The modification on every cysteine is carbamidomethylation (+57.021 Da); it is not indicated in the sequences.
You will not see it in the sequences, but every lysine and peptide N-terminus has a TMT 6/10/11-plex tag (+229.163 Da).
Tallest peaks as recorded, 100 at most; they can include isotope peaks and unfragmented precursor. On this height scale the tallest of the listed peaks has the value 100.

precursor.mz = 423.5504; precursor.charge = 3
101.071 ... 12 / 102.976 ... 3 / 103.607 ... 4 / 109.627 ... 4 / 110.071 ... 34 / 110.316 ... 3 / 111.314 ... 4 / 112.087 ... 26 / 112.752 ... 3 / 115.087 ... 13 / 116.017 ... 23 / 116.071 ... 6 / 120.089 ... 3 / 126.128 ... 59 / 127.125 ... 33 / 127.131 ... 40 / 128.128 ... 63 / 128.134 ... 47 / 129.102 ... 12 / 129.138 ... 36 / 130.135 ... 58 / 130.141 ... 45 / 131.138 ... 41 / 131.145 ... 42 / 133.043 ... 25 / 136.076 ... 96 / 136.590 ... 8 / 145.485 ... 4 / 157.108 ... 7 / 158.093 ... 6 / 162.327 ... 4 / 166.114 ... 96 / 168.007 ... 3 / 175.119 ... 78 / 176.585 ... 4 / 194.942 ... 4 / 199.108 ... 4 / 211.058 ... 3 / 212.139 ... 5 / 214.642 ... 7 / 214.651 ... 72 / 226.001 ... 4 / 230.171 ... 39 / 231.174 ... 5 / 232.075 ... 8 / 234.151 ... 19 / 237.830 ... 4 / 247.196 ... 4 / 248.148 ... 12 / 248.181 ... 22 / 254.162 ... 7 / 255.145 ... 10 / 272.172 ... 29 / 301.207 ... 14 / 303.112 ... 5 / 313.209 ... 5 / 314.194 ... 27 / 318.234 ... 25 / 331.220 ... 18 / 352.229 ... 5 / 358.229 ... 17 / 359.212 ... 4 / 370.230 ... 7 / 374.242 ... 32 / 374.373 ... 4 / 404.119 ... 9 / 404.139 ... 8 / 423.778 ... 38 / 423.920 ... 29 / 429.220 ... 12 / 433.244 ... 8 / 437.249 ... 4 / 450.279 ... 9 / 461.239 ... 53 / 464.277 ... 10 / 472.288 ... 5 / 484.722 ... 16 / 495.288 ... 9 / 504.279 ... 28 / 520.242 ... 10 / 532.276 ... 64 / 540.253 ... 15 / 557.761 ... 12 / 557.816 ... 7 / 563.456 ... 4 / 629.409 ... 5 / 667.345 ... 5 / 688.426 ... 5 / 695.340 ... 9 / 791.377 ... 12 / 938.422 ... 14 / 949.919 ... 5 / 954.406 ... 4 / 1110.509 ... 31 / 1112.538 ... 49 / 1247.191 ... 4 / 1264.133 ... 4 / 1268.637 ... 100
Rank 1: ACAYQDRR
Confidence: confident, 98%
Mods: only the fixed ones | Calculated mass: 1267.6294 Da | Explained intensity: 63% | From protein: Abasic site processing protein HMCES (HMCES, Q96FZ2) | Location: 17-24 | Species: Homo sapiens | Stretches of unproven order: Q5-D6
Peak assignments:
101.071,imm. Q
112.087,imm. R-NH3
126.128,tag reporter
127.125,tag reporter
127.131,tag reporter
128.128,tag reporter
128.134,tag reporter
129.138,tag reporter
130.135,tag reporter
130.141,tag reporter
131.138,tag reporter
131.145,tag reporter
133.043,imm. C(cam)
136.076,imm. Y
157.108,y1-H2O+
158.093,y1-NH3+
166.114,y2++
175.119,y1+
230.171,cleaved tag
231.174,cleaved tag isotope
301.207,b1+
313.209,y2-H2O+
314.194,y2-NH3+
331.220,y2+
429.220,y3-NH3+
433.244,a2+
461.239,b2+
484.722,y7++
504.279,a3+
532.276,b3+
667.345,a4+
695.340,b4+
791.377,y6-NH3+
938.422,b6+
1268.637,precursor+

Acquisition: Taxonomy: Homo sapiens. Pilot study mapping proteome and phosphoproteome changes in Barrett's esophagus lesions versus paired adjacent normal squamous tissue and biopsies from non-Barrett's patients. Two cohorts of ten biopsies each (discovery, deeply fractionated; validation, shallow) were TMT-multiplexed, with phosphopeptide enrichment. The sample: material: esophageal biopsy; multiplexed: Barrett's esophagus, paired adjacent normal and non-Barrett's control biopsies. Enzyme: trypsin. The mass spectrometer was Q Exactive HF-X. Processing: isotope clusters collapsed and converted to charge 1; other peaks left as measured.